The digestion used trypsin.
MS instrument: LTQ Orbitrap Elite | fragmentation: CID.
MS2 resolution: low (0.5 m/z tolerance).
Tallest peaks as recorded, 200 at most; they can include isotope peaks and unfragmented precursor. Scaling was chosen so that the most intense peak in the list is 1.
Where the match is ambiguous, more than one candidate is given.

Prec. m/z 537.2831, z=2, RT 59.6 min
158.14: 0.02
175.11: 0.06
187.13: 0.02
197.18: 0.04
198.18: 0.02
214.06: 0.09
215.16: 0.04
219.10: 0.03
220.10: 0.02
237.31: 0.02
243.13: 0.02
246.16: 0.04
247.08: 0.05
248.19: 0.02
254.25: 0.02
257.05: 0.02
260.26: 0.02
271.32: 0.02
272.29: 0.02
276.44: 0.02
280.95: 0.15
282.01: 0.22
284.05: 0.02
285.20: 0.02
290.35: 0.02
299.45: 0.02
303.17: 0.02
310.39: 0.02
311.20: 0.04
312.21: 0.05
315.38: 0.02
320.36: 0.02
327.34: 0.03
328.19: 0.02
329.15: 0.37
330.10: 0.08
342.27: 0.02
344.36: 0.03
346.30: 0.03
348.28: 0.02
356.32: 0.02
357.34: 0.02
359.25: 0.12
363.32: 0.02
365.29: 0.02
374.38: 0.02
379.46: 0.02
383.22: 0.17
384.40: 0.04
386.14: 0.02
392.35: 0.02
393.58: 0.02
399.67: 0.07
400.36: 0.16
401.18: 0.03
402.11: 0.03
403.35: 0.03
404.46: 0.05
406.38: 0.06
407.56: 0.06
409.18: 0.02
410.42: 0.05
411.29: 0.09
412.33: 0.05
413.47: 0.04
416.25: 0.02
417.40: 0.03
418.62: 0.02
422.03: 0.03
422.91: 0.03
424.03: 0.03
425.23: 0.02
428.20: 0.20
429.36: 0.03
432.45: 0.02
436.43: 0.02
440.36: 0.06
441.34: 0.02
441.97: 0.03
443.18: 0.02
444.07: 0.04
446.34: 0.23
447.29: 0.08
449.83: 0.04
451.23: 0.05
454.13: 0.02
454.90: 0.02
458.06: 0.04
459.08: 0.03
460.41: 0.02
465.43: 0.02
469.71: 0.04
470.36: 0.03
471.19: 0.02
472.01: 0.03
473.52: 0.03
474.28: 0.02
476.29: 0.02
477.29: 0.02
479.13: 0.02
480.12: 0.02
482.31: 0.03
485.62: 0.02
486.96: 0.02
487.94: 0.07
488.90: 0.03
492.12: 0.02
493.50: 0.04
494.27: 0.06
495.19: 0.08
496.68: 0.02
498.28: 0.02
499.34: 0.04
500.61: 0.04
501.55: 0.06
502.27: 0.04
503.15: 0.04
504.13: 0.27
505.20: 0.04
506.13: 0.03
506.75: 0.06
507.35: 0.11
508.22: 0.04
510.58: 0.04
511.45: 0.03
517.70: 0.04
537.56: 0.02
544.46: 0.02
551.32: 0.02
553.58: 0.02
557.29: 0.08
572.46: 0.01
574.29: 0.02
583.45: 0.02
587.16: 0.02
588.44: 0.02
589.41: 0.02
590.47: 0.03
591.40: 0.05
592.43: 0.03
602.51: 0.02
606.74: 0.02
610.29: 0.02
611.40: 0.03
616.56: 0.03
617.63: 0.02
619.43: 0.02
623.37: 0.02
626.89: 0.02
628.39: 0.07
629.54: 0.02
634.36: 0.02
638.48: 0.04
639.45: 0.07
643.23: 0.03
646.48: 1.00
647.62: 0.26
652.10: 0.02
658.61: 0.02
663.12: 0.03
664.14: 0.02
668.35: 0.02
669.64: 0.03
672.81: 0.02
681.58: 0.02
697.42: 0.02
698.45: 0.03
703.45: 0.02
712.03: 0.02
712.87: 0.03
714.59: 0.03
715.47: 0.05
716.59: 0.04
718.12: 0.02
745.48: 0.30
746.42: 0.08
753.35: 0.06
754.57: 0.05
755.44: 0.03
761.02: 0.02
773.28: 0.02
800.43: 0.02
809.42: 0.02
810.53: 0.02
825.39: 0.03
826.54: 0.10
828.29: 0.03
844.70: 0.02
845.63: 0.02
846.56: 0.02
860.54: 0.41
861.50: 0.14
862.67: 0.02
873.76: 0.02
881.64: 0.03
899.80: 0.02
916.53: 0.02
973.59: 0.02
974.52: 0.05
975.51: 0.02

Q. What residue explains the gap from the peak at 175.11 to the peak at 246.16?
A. The gap is 71.05, which matches alanine (A), residue mass 71.04.

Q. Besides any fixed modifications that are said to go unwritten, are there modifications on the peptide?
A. Nope.

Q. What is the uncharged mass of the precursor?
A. 1072.552 Da, obtained as 2 × (m/z − 1.00728).

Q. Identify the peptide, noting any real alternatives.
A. VNDVEASLAR
Certainty: high, 99%

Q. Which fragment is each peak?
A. y1 = 175.11; b2-17 = 197.18; b2 = 214.06; y2 = 246.16; b3-18 = 311.20; b3-17 = 312.21; b3 = 329.15; y3 = 359.25; a4 = 400.36; b4-17 = 411.29; b4 = 428.20; y4 = 446.34; y4 13C = 447.29; y5-18 = 499.34; b5 = 557.29; y6 = 646.48; y6 13C = 647.62; b7 = 715.47; y7 = 745.48; y7 13C = 746.42; y8 = 860.54; y8 13C = 861.50; y9 = 974.52; y9 13C = 975.51

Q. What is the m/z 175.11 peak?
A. m/z 175.11, ion y1, the last residue (R), charge 1+.